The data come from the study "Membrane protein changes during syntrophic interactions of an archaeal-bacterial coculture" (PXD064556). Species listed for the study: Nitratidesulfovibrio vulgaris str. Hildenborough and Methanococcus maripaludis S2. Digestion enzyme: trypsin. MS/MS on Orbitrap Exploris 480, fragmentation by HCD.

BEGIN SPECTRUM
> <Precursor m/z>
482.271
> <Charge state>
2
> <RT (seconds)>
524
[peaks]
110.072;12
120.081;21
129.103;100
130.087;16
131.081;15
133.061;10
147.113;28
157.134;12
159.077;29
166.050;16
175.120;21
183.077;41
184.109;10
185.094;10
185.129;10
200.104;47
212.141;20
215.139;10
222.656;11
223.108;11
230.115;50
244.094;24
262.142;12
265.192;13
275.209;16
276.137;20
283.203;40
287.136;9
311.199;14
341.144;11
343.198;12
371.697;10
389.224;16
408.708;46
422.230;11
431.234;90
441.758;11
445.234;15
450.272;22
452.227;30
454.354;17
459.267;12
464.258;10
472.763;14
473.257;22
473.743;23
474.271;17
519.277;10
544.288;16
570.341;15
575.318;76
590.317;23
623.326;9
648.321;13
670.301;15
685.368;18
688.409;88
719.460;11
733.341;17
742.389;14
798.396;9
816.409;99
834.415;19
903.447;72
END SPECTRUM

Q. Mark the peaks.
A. 175.120: y1, 474.271: y4, 575.318: y5, 688.409: y6, 276.137: b2, 389.224: b3, 287.136: y2-NH3, 212.141: b2-CH4SO, 544.288: b5-NH3, 450.272: parent-CH4SO++

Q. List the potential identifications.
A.
* M[Oxidation]KLTAVER (confidence 98%)
Further peaks fit a co-eluting peptide: AQSAALSPEAKEDK (3+), giving 147.113: y1, 200.104: b2, 262.142: y2, 519.277: y4, 590.317: y5, 816.409: y7, 903.447: y8